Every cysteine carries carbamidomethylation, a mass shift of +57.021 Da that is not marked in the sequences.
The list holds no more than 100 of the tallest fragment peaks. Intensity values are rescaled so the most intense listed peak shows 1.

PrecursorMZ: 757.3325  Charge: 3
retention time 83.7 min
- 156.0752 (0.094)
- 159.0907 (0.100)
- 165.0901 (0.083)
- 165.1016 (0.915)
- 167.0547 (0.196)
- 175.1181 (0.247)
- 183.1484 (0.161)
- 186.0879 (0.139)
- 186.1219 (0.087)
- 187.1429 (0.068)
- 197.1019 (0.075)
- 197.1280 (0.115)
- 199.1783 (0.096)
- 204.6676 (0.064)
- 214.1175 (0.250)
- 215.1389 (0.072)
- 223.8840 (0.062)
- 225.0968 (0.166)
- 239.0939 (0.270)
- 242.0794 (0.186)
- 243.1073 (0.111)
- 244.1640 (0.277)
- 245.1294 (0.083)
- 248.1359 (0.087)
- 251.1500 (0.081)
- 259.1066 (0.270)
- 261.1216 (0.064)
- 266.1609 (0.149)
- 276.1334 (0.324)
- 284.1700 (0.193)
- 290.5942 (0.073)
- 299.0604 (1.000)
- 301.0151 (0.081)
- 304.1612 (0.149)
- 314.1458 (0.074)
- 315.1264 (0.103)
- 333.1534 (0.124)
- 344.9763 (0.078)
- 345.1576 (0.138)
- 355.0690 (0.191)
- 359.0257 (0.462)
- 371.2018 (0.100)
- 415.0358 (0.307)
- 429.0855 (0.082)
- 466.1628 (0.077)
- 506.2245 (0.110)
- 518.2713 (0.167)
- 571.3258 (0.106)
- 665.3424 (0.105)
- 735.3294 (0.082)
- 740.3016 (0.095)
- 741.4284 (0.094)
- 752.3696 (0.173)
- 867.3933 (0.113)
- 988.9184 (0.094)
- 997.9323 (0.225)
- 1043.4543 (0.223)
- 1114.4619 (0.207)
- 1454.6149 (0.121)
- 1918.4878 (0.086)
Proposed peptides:
1. FQGANAEVFGISCDSFFSHK + a sodium ion in place of a proton (+21.982 Da) (site open)	high, 90%
From protein: Peroxiredoxin (bcp2, A0A0K2GIB3) | Taxon: Nitrospira moscoviensis
What each peak is:
284.1700	y2 +HK
371.2018	y3 +S
518.2713	y4 +F
665.3424	y5 +F
752.3696	y6 +S
867.3933	y7 +D
1114.4619	y9 +SC
997.9323	y18^2
276.1334	b2 +FQ
333.1534	b3 +G
740.3016	b7
1043.4543	b10 +VFG
266.1609	y2-H2O
988.9184	y18-H2O^2
259.1066	b2-NH3
248.1359	a2
243.1073	GAN internal
314.1458	GANA internal

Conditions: Derived from Nitrospira moscoviensis. Proteolytic enzyme: trypsin. The spectra were recorded on Q Exactive.